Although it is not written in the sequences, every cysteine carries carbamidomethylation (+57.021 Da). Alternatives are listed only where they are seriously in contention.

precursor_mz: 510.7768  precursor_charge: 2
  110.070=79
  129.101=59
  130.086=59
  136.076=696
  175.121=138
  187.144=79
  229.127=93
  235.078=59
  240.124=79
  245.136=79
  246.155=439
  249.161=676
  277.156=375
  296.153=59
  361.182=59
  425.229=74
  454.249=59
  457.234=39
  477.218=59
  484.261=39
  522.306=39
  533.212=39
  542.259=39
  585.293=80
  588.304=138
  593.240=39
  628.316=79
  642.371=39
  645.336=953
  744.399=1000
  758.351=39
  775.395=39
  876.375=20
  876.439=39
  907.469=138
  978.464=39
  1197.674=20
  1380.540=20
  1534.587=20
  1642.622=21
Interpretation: LYVGNLDAR [almost certain, 99%]
Chemical formula: C45H73N13O14
Calculated mass: 1019.5400 Da
Precursor error: -0.9 ppm
Matched intensity: 80%
Cleavages seen: 7 of 8
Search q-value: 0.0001
Explained peaks: 175.121 (y1), 246.155 (y2), 361.182 (y3), 588.304 (y5), 645.336 (y6), 744.399 (y7), 907.469 (y8), 277.156 (b2), 775.395 (b7), 229.127 (y2-NH3), 457.234 (y4-NH3), 628.316 (y6-NH3), 642.371 (b6-H2O), 249.161 (a2), 136.076 (immonium Y)

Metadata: Sample conditions: organism: Hordeum vulgare; strain: Golden Promise; material: embryo; extract: phosphopeptide enrichment (HAMMOC, titania). The sample was digested using trypsin. The measurements were made on TripleTOF 5600.